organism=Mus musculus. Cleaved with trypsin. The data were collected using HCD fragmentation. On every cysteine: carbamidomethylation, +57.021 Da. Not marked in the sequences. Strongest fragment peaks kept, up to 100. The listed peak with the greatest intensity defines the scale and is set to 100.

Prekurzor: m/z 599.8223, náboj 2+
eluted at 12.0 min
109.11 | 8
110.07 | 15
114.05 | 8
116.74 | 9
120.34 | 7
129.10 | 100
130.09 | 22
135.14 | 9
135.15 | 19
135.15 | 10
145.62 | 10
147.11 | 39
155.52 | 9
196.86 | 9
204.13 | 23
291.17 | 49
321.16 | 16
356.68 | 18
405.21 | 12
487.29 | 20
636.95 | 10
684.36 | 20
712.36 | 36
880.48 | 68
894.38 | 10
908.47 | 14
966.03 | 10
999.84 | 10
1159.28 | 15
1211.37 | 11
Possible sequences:
  MRPQQAPVSGK, 99%
Elemental formula: C50H87N17O15S
Calculated mass: 1197.6288 Da
Precursor mass error: +1.0 ppm
Explained intensity: 71%
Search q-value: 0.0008
Measured neutral mass: 1197.630 Da
Peak labels: 147.11 y1; 204.13 y2; 291.17 y3; 487.29 y5; 321.16 b5++; 712.36 b6; 356.68 b6++; 405.21 b7++; 908.47 b8; 129.10 y1-H2O; 130.09 y1-NH3; 684.36 a6; 880.48 a8